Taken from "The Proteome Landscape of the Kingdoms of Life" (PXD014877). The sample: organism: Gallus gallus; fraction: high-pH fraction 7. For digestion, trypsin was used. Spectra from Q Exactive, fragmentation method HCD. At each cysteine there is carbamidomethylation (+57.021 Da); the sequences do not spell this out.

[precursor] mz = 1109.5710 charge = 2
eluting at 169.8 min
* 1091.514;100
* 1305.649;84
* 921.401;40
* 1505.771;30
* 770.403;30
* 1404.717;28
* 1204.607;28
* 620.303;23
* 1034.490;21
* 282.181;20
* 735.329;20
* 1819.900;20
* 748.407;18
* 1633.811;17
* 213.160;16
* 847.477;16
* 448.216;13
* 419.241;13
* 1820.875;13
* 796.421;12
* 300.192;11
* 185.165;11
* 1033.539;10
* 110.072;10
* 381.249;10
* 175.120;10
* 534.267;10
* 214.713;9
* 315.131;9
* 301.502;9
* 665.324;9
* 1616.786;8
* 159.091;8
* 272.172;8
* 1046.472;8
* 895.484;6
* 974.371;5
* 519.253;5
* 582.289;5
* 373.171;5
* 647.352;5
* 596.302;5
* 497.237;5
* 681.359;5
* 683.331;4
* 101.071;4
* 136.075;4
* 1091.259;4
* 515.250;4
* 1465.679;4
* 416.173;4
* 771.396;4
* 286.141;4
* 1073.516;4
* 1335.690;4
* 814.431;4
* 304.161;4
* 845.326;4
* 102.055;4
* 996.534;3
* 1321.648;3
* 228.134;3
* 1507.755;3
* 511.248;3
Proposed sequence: VLSVGEQTVTLGIWDTAGSER
Probability correct: 99%
Modifications: none
Chemical formula: C96H156N26O34
Monoisotopic mass: 2217.1277 Da
Stretches of unproven order: V1-L2, G5-E6, G18-S19
Labelled peaks: y1 175.120, y2 304.161, y4 448.216, y5 519.253, y6 620.303, y7 735.329, y8 921.401, y9 1034.490, y10 1091.514, y11 1204.607, y12 1305.649, y13 1404.717, y14 1505.771, y15 1633.811, y17 1819.900, b2 213.160, b3 300.192, b8 814.431, y10-H2O 1073.516, y15-NH3 1616.786, b3-H2O 282.181, b4-H2O 381.249, b8-H2O 796.421, b9-H2O 895.484, b10-H2O 996.534, a2 185.165, internal VGE 286.141, internal GEQ 315.131, internal SVGE 373.171, immonium Q 101.071, immonium E 102.055, immonium W 159.091